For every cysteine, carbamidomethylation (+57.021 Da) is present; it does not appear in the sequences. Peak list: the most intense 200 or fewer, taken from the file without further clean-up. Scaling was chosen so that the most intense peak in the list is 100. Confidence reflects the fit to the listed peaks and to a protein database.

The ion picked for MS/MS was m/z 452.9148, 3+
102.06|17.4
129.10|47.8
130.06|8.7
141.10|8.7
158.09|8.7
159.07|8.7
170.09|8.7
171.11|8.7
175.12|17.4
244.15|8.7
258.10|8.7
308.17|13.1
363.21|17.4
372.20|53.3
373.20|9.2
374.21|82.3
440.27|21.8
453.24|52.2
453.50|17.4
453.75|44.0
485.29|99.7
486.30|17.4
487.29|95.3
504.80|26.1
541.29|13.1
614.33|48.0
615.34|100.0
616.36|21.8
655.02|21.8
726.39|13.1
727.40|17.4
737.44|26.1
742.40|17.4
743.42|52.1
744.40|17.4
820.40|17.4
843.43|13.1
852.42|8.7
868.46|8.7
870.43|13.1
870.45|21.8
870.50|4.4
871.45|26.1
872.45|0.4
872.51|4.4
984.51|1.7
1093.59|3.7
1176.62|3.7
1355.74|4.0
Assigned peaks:
y_1 +R: 175.12
y_3 +QA: 374.21
y_4 +I: 487.29
y_4²⁺: 244.15
y_6 +QQ: 743.42
b_3 +RSQ: 372.20
b_4 +L: 485.29
b_5 +E: 614.33
b_6 +Q: 742.40
b_7 +Q: 870.43
y_1-NH3: 158.09
y_6-NH3: 726.39
b_7-H2O: 852.42
b_9-H2O: 1093.59
imm. E: 102.06
b_3 isotope: 373.20
Top hit: RSQLEQQIQAR
Match probability: 0.99
Modified residues: none
Formula: C55H97N21O19
Calculated mass: 1355.7270 Da
Intensity explained: 46%
Backbone bonds with an ion: 7 of 10
Observed mass: 1355.723 Da
Order not fixed by the main ion series: R1-Q3, Q9-A10

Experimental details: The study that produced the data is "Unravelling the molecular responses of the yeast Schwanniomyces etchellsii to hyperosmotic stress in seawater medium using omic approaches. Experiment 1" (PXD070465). Conditions of this sample: organism: Schwanniomyces etchellsii; strain: CECT 11406; material: yeast cells. Proteins were cut into peptides with trypsin. Instrument | TripleTOF 6600+.